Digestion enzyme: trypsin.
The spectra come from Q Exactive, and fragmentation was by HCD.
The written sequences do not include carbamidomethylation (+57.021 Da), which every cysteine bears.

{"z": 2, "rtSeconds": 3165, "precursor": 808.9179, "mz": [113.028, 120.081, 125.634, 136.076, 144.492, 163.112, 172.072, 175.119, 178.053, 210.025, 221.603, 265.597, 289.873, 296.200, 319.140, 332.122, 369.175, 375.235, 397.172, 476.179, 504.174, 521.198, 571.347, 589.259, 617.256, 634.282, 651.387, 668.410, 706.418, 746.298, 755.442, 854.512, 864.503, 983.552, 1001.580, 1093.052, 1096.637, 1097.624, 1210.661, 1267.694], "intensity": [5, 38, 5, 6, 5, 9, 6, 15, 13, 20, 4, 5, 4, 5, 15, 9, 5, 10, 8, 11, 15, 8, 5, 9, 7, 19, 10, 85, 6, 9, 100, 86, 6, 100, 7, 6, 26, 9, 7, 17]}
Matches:
* DSFGNLEVSPPVTVR (confident, 99%)
PTMs: none
Molecular formula: C71H113N19O24
Mass error: +0.4 ppm
Backbone bonds with an ion: 8 of 14
Source protein: Protein-arginine deiminase type-4 (PADI4, Q9UM07)
Position in protein: 405-419
Measured neutral mass: 1615.821 Da
Order taken from the database: D1-F3, G4-N5, P10-V12, T13-V14
Assigned peaks: 120.081: F immonium; 172.072: internal-GN; 175.119: y1; 319.140: internal-FGN; 332.122: b3-H2O; 375.235: y3; 504.174: b5-NH3; 521.198: b5; 617.256: b6-NH3; 634.282: b6; 651.387: y6-NH3; 668.410: y6; 746.298: b7-NH3; 755.442: y7; 854.512: y8; 983.552: y9; 1096.637: y10; 1267.694: y12